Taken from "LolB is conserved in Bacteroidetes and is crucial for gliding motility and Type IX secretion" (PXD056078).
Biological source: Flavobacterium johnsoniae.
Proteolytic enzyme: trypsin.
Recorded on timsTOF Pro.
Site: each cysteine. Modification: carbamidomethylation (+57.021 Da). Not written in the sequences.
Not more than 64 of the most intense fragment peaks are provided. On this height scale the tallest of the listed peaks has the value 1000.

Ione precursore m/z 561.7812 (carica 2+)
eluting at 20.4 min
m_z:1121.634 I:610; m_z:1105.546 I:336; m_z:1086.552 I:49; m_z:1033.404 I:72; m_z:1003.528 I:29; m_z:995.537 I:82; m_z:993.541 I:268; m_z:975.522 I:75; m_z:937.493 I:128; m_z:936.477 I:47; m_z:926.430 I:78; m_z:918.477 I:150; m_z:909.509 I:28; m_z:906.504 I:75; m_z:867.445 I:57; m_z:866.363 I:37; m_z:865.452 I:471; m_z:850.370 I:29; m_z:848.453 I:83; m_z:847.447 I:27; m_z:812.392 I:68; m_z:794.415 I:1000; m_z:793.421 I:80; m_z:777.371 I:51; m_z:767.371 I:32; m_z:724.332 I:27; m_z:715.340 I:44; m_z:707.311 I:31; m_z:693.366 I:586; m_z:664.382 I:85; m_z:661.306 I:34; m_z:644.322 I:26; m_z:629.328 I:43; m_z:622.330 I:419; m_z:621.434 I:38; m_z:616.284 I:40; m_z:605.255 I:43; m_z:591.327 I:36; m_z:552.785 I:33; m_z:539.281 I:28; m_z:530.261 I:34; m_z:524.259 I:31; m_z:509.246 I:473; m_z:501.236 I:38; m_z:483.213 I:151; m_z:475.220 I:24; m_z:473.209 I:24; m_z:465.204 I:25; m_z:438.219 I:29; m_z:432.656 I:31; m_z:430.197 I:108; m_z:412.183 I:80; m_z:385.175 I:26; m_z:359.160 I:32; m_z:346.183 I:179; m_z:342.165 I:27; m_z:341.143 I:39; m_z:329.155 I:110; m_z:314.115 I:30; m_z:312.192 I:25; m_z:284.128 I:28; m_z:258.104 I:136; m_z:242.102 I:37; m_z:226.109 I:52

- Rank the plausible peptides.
  DAAATAIYGNR [high]

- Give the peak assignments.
  329.155: y3-NH3; 346.183: y3; 412.183: b5-H2O; 430.197: b5; 509.246: y4; 622.330: y5; 693.366: y6; 777.371: b8; 794.415: y7; 847.447: y8-H2O; 865.452: y8; 918.477: y9-H2O

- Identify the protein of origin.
  SusC-like TonB-dependent receptor (Fjoh_3127, A5FF77), residues 206 to 216.